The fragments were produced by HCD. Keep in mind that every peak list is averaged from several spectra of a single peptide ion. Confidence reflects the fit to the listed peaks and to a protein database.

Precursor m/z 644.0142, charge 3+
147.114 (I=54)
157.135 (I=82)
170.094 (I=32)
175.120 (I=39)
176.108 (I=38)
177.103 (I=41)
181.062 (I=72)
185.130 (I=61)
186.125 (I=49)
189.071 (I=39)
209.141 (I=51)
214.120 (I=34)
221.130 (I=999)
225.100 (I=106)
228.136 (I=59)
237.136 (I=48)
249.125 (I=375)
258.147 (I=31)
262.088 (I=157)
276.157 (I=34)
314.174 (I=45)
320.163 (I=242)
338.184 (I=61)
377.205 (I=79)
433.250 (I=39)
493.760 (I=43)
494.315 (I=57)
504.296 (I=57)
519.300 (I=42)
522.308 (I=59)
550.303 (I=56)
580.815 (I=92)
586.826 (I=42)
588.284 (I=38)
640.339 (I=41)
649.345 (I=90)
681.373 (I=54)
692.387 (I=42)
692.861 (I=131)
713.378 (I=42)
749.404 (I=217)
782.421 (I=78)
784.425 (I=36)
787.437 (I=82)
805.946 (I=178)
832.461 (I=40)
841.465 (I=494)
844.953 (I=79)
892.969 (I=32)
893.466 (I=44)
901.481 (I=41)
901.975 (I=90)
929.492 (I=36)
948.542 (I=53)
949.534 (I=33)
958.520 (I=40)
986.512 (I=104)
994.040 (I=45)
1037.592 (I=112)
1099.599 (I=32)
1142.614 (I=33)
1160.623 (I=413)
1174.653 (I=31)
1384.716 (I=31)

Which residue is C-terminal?
K, that is, lysine.

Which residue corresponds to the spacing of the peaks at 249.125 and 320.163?
Subtraction gives 71.038, which matches the residue mass of alanine (A) (71.037).

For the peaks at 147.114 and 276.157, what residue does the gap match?
The observed gap, 129.043, agrees with the residue mass of glutamate (E), 129.043.

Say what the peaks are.
147.114 is y_1 +K, 276.157 is y_2 +E, 377.205 is y_3 +T, 692.387 is y_6 +TTI, 948.542 is y_9 +AGK, 1160.623 is y_11 +PD, 580.815 is y_11²⁺, 649.345 is y_12²⁺ +H, 1384.716 is y_13 +S, 692.861 is y_13²⁺, 749.404 is y_14²⁺ +I, 805.946 is y_15²⁺ +I, 841.465 is y_16²⁺ +A, 249.125 is b_2 +TF, 320.163 is b_3 +A, 433.250 is b_4 +I, 258.147 is y_2-H2O, 237.136 is y_4-NH3²⁺, 338.184 is y_6-NH3²⁺, 1142.614 is y_11-H2O, 640.339 is y_12-H2O²⁺, 832.461 is y_16-H2O²⁺, 221.130 is a_2, 157.135 is internal-AI-CO, 185.130 is internal-AI, 186.125 is internal-GK, 225.100 is internal-SH, 949.534 is y_9 iso1

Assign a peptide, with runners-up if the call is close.
TFAIISHPDAGKTTITEK
Assignment confidence: 99%
Could also be: none in contention

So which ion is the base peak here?
The ion at m/z 221.130 is a_2, corresponding to the first 2 residues (TF), charge 1+, minus CO.

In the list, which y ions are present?
y1, y2, y3, y6, y9, y11, y12, y13, y14, y15 and y16.